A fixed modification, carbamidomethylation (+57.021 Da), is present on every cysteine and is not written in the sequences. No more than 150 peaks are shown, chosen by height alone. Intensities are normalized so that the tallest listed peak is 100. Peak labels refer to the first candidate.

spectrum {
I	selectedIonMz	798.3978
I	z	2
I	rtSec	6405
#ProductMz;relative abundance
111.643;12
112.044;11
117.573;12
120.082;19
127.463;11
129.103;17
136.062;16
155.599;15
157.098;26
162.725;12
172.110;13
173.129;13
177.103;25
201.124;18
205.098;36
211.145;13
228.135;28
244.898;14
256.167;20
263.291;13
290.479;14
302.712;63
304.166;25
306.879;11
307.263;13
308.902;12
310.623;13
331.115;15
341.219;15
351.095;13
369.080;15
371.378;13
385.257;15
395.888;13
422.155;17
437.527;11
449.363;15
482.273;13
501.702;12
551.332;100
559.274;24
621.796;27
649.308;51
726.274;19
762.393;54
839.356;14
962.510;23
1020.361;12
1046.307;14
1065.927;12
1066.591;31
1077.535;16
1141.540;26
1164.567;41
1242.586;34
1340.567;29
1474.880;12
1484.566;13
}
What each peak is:
| m/z | ion |
|---|---|
| 385.257 | y3 |
| 649.308 | y5 |
| 762.393 | y6 |
| 962.510 | y8 |
| 1077.535 | y9 |
| 1164.567 | y10 |
| 205.098 | b2 |
| 304.166 | b3 |
| 551.332 | y5-H3PO4 |
| 1066.591 | y10-H3PO4 |
| 177.103 | a2 |
| 120.082 | imm. F |
Sequence: GFVQSDTVLPS[+79.9663]PIR, probability 99%
Calculated monoisotopic mass: 1594.7756 Da
Precursor error: +3.4 ppm
Explained intensity: 36%
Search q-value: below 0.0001
Protein match: Palmitoyltransferase ZDHHC18 (ZDHHC18, Q9NUE0)
Protein positions: 356-369
Residues whose order the peaks leave open: G1-F2, T7-V8, P10-S11, P12-R14

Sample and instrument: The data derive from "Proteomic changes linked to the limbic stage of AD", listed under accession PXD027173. Species: Homo sapiens. Sample conditions: material: brain tissue, perirhinal cortex; clinical group: Alzheimer's disease (Braak stage III-IV); extract: Fe(III)-IMAC phosphopeptide enrichment. enzyme=trypsin. Measured on Q Exactive HF (HCD).